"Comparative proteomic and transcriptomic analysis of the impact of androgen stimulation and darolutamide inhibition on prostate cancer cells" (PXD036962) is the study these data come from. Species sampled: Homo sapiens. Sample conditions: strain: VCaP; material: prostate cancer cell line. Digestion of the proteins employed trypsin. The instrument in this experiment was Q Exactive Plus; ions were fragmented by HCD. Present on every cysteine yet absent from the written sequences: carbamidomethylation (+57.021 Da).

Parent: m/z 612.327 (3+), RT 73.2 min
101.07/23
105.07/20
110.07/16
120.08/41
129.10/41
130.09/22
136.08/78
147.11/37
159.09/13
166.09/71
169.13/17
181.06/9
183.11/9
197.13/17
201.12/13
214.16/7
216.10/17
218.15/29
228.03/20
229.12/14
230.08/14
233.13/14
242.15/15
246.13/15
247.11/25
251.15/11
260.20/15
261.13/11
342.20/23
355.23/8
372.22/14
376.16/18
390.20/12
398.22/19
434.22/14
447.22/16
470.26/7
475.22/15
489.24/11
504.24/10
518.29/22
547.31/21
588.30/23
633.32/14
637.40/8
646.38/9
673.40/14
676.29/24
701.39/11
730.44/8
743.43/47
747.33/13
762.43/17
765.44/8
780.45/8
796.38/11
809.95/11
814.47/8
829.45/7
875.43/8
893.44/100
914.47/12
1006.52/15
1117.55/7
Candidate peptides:
1) VM(ox)LDLLQIPYDKGDAK | very high
Mods: oxidation on M2
Intensity explained: 53%
Cleavages seen: 12 of 15
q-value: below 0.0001
Source protein: Inositol 1,4,5-trisphosphate-gated calcium channel ITPR3 (ITPR3, Q14573)
Residues: 1205-1220
Species: Homo sapiens
Neutral mass: 1833.959 Da
What each peak is:
101.07/23 (imm(Q))
105.07/20 (?)
110.07/16 (?)
120.08/41 (?)
129.10/41 (y1-H2O)
130.09/22 (y1-NH3)
136.08/78 (imm(Y))
147.11/37 (y1)
159.09/13 (?)
166.09/71 (?)
169.13/17 (?)
181.06/9 (?)
183.11/9 (b2-CH4SO)
197.13/17 (?)
201.12/13 (y2-NH3)
214.16/7 (?)
216.10/17 (?)
218.15/29 (y2)
228.03/20 (?)
229.12/14 (?)
230.08/14 (?)
233.13/14 (?)
242.15/15 (?)
246.13/15 (?)
247.11/25 (b2)
251.15/11 (?)
260.20/15 (?)
261.13/11 (?)
342.20/23 (int(LDL))
355.23/8 (int(LLQ))
372.22/14 (?)
376.16/18 (int(M(ox)LD))
390.20/12 (y4)
398.22/19 (?)
434.22/14 (?)
447.22/16 (y8^2+)
470.26/7 (int(DLLQ))
475.22/15 (b4)
489.24/11 (int(M(ox)LDL))
504.24/10 (int(PYDK))
518.29/22 (y5)
547.31/21 (?)
588.30/23 (b5)
633.32/14 (y6)
637.40/8 (?)
646.38/9 (?)
673.40/14 (a6)
676.29/24 (int(PYDKGD))
701.39/11 (b6)
730.44/8 (?)
743.43/47 (?)
747.33/13 (?)
762.43/17 (?)
765.44/8 (?)
780.45/8 (?)
796.38/11 (y7)
809.95/11 (?)
814.47/8 (?)
829.45/7 (b7)
875.43/8 (y8-H2O)
893.44/100 (y8)
914.47/12 (?)
1006.52/15 (y9)
1117.55/7 (y10-NH3)